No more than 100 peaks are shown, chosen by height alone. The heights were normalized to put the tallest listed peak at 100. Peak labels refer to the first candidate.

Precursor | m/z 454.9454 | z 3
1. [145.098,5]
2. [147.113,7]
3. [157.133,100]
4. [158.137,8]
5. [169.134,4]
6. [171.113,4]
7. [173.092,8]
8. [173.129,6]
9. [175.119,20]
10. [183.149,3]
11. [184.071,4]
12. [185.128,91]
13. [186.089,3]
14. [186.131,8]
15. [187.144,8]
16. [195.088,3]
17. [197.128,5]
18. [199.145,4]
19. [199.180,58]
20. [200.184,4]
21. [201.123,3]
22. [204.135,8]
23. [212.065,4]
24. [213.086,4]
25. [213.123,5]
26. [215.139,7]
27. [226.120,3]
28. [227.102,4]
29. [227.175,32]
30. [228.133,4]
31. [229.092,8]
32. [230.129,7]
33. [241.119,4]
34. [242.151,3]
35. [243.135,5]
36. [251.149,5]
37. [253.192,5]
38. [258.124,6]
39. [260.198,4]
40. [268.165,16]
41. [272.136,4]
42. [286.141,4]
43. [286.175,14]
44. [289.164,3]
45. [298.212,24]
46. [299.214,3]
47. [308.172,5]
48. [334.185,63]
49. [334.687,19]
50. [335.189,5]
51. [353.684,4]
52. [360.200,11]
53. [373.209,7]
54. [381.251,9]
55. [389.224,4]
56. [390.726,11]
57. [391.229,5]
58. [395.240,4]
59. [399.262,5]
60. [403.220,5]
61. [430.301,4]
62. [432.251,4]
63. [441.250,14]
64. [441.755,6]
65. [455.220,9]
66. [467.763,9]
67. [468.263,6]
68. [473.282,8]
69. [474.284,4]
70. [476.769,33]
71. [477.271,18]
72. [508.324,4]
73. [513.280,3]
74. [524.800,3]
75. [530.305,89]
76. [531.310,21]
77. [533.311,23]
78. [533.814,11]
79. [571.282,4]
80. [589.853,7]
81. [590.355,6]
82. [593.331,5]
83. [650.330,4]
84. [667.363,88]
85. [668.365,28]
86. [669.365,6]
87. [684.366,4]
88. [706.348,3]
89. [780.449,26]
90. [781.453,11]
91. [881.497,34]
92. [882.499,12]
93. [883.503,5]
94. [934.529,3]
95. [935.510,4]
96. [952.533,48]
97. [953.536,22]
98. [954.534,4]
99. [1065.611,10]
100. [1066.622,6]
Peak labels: 175.119 -> y1 +R | 289.164 -> y2 +N | 360.200 -> y3 +A | 473.282 -> y4 +L | 530.305 -> y5 +G | 667.363 -> y6 +H | 334.185 -> y6^2 | 780.449 -> y7 +L | 390.726 -> y7^2 | 881.497 -> y8 +T | 441.250 -> y8^2 | 952.533 -> y9 +A | 476.769 -> y9^2 | 1065.611 -> y10 +L | 533.311 -> y10^2 | 589.853 -> y11^2 +L | 185.128 -> b2 +LA | 298.212 -> b3 +L | 272.136 -> y2-NH3 | 513.280 -> y5-NH3 | 650.330 -> y6-NH3 | 934.529 -> y9-H2O | 935.510 -> y9-NH3 | 467.763 -> y9-H2O^2 | 524.800 -> y10-NH3^2 | 157.133 -> a2 | 145.098 -> internal-AT-CO | 171.113 -> internal-GL | 173.092 -> internal-AT | 186.089 -> internal-AN | 187.144 -> internal-TL-CO | 195.088 -> internal-HG | 197.128 -> internal-TL-H2O | 199.180 -> internal-LL-CO | 215.139 -> internal-TL | 227.175 -> internal-LL | 242.151 -> internal-GLA | 251.149 -> internal-LH | 268.165 -> internal-LAT-H2O | 286.175 -> internal-LAT | 308.172 -> internal-LHG | 399.262 -> internal-LLAT | 158.137 -> a2 isotope | 186.131 -> b2 isotope | 200.184 -> internal-LL-CO isotope | 299.214 -> b3 isotope | 334.687 -> y6^2 isotope | 335.189 -> y6^2 2nd isotope | 391.229 -> y7^2 isotope | 441.755 -> y8^2 isotope | 468.263 -> y9-H2O^2 isotope | 474.284 -> y4 isotope | 477.271 -> y9^2 isotope | 531.310 -> y5 isotope | 533.814 -> y10^2 isotope | 590.355 -> y11^2 isotope | 668.365 -> y6 isotope | 669.365 -> y6 2nd isotope | 781.453 -> y7 isotope | 882.499 -> y8 isotope | 883.503 -> y8 2nd isotope | 953.536 -> y9 isotope | 954.534 -> y9 2nd isotope | 1066.622 -> y10 isotope
Best candidate: LALLATLHGLANR
Confidence: 0.99
Other contenders: -
Modifications: none; Formula: C61H107N19O16; Monoisotopic mass: 1361.8143 Da; Intensity explained: 86%; Bonds covered: 11 of 12; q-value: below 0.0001; From protein: Glycine--tRNA ligase beta subunit (glyS, Q1LR94); Organism: Cupriavidus metallidurans

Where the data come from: Sample origin: Cupriavidus metallidurans CH34. Recorded for this sample: medium: Tris-buffered mineral salt medium with sodium gluconate. The peptides result from digestion with trypsin. Recorded with HCD fragmentation (instrument: Orbitrap Exploris 480).